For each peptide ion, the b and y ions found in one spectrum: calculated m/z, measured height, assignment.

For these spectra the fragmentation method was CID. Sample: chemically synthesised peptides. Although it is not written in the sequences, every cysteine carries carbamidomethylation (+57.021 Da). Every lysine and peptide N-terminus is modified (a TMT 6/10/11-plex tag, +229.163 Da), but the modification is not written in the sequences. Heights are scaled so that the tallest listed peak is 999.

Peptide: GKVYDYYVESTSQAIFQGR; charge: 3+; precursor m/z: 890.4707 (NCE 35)
1763.823 20 y15+, 1662.878 10 b10+, 1648.797 210 y14+, 1575.846 10 b9+, 1485.733 40 y13+, 1446.803 40 b8+, 1347.735 30 b7+, 1322.670 120 y12+,
1248.147 110 b18++, 1223.601 270 y11+, 1219.636 180 b17++, 1192.110 30 y18++, 1184.672 40 b6+, 1155.607 140 b16++, 1094.559 340 y10+, 1082.072 290 b15++,
1025.530 450 b14++, 1021.608 70 b5+, 1013.481 60 y17++, 1007.527 150 y9+, 990.012 220 b13++, 963.947 30 y16++, 925.982 40 b12++, 906.479 270 y8+,
882.466 60 b11++, 882.415 120 y15++, 831.943 260 b10++, 824.902 50 y14++, 819.447 180 y7+, 788.427 829 b9++, 743.518 30 b3+, 723.905 539 b8++,
691.389 120 y6+, 674.371 589 b7++, 661.839 40 y12++, 644.450 30 b2+, 620.352 170 y5+, 592.839 190 b6++, 511.308 999 b5++, 507.267 290 y4+,
453.794 60 b4++, 372.263 20 b3++, 360.199 30 y3+

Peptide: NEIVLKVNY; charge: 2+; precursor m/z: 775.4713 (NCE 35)
1206.729 60 y8+, 1155.750 20 b6+, 1077.687 180 y7+, 964.603 200 y6+, 865.534 190 y5+, 798.492 120 b5+, 752.450 260 y4+, 685.408 999 b4+,
684.934 410 b8++, 627.913 380 b7++, 603.868 10 y8++, 586.340 210 b3+, 578.379 629 b6++, 539.347 10 y7++, 473.256 270 b2+, 344.213 80 b1+

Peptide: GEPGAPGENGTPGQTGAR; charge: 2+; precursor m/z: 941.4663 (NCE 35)
1707.814 50 b17+, 1595.741 20 y17+, 1579.755 20 b15+, 1478.707 20 b14+, 1466.698 999 y16+, 1369.646 60 y15+, 1350.649 20 b13+, 1312.624 60 y14+,
1241.587 999 y13+, 1196.574 270 b11+, 1144.534 40 y12+, 1095.527 70 b10+, 1087.513 30 y11+, 1038.505 60 b9+, 958.470 330 y10+, 924.462 300 b8+,
844.427 160 y9+, 795.420 50 b7+, 787.406 40 y8+, 738.398 10 b6+, 733.853 130 y16++, 686.358 480 y7+, 641.346 609 b5+, 621.297 80 y13++,
589.305 30 y6+, 570.308 300 b4+, 513.287 60 b3+, 416.234 699 b2+, 404.225 40 y4+, 303.178 10 y3+, 287.192 60 b1+

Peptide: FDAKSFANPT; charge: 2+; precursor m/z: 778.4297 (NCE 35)
1339.741 80 b8+, 1225.698 60 b7+, 1179.621 30 y9+, 1154.661 20 b6+, 1064.594 120 y8+, 1007.593 10 b5+, 993.557 20 y7+, 920.561 30 b4+,
718.901 100 b9++, 670.374 999 b8++, 613.353 240 b7++, 577.834 120 b6++, 563.303 20 b3+, 504.300 40 b5++, 492.266 190 b2+, 377.239 20 b1+

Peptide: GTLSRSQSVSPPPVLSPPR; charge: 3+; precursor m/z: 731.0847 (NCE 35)
1447.790 57 y14+, 1360.758 29 y13+, 1232.680 442 b10+, 1145.648 214 b9+, 1046.579 542 b8+, 1009.068 271 b18++, 960.541 528 b17++, 959.547 999 b7+,
953.031 143 y18++, 912.015 628 b16++, 902.507 86 y17++, 868.499 557 b15++, 862.515 714 y8+, 845.965 143 y16++, 831.489 57 b6+, 811.957 614 b14++,
802.449 100 y15++, 765.462 571 y7+, 762.423 100 b13++, 744.457 57 b5+, 713.896 500 b12++, 680.883 114 y13++, 668.409 143 y6+, 665.370 300 b11++,
616.854 557 y12++, 588.355 157 b4+, 573.327 328 b9++, 569.341 271 y5+, 523.793 271 b8++, 501.323 185 b3+, 480.277 428 b7++, 456.257 157 y4+,
431.761 471 y8++, 416.248 100 b6++, 388.239 57 b2+, 383.235 86 y7++, 372.732 143 b5++, 369.224 157 y3+, 334.708 14 y6++, 287.192 29 b1+,
285.174 14 y5++, 272.172 57 y2+

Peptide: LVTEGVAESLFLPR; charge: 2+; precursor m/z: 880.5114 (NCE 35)
1585.904 40 b13+, 1488.851 180 b12+, 1417.769 749 y13+, 1375.767 240 b11+, 1318.700 959 y12+, 1228.699 80 b10+, 1217.652 330 y11+, 1115.615 120 b9+,
1088.610 999 y10+, 1031.588 140 y9+, 1028.583 380 b8+, 932.520 440 y8+, 899.540 220 b7+, 861.483 130 y7+, 828.503 450 b6+, 732.440 619 y6+,
729.434 370 b5+, 672.413 410 b4+, 645.408 60 y5+, 544.809 10 y10++, 543.370 170 b3+, 532.324 70 y4+, 442.323 330 b2+, 385.256 40 y3+,
343.254 360 b1+, 272.172 40 y2+

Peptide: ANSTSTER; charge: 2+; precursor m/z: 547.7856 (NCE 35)
920.452 999 b7+, 794.364 246 y7+, 791.410 376 b6+, 690.362 362 b5+, 680.321 87 y6+, 603.330 304 b4+, 593.289 101 y5+, 502.282 420 b3+,
492.241 101 y4+, 415.250 159 b2+, 405.209 87 y3+, 304.162 58 y2+, 301.207 159 b1+, 175.119 434 y1+